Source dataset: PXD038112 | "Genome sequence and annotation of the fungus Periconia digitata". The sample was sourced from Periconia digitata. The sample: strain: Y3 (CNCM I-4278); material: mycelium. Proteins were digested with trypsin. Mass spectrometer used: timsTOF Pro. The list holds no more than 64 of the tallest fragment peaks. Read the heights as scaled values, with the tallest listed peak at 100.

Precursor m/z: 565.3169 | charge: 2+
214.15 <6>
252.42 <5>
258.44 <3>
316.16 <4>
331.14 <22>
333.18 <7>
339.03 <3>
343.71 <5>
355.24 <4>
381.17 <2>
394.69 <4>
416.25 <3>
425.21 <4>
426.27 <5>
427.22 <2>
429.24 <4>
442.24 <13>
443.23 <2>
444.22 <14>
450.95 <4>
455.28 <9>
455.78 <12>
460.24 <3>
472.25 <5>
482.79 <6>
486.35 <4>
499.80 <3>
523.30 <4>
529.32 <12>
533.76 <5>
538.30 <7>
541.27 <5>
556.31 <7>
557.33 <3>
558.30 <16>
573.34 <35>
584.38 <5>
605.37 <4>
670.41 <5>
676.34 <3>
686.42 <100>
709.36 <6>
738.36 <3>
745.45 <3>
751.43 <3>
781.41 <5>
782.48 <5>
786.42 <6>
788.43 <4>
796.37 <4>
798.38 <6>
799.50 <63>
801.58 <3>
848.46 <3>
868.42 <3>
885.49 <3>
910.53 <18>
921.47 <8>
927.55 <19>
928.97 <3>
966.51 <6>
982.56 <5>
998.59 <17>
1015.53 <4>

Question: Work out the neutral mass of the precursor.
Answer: 1128.619 Da, where the mass equals 2 times (m/z − 1.00728).

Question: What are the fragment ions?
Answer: 460.24 [y4], 573.34 [y5], 686.42 [y6], 343.71 [y6++], 799.50 [y7], 927.55 [y8], 998.59 [y9], 499.80 [y9++], 331.14 [b3], 444.22 [b4], 782.48 [y7-NH3], 910.53 [y8-NH3], 455.78 [y8-NH3++], 781.41 [b7-NH3], 966.51 [b9-NH3], 556.31 [prec-H2O++], 426.27 [internal-AQLL], 427.22 [internal-LQQG]

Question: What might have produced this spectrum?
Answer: MAQLLLQQGK, very strong, 99%

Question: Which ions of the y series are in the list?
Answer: y4, y5, y6, y7, y8 and y9.

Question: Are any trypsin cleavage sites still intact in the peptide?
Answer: Missed cleavages: none.

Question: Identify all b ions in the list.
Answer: b3 and b4.